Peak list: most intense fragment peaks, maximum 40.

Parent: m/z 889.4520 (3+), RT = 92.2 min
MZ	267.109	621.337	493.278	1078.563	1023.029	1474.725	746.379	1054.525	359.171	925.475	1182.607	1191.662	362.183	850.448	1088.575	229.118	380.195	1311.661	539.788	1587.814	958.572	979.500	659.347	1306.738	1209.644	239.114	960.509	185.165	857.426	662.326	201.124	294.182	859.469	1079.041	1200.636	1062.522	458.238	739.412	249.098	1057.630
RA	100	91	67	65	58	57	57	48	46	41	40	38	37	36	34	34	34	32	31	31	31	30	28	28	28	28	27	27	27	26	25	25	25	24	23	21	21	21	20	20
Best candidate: HELLQPFNVLYEKEGEFVAQFK with an M+1 precursor
Match probability: 90%
PTMs: none | Molecular formula: C126H185N29O35 | Monoisotopic mass: 2664.3588 Da | Matched intensity: 67% | Source protein: Proliferation-associated protein 2G4 (PA2G4, Q9UQ80) | Protein positions: 299-320 | Organism: Homo sapiens | Measured neutral mass: 2665.334 Da (M+1 peak)
Marked peaks: y2 = 294.182, y6 = 739.412, y8 = 925.475, y9 = 1054.525, y10 = 1182.607, y11 = 1311.661, y12 = 1474.725, y13 = 1587.814, y17++ = 1023.029, b2 = 267.109, b3 = 380.195, b4 = 493.278, b5 = 621.337, b8 = 979.500, b9 = 1078.563, b9++ = 539.788, b10 = 1191.662, y7-H2O = 850.448, b2-H2O = 249.098, b3-H2O = 362.183, a2 = 239.114, internal-PFN = 359.171, internal-PFNV = 458.238

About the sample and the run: Taxonomy: Homo sapiens. The sample: material: lung tissue; clinical group: lung adenocarcinoma tumor; method: nanoLC-MS/MS, Q Exactive Plus, data-dependent, label-free. The peptides come from proteins digested with trypsin. Dissociation method: HCD.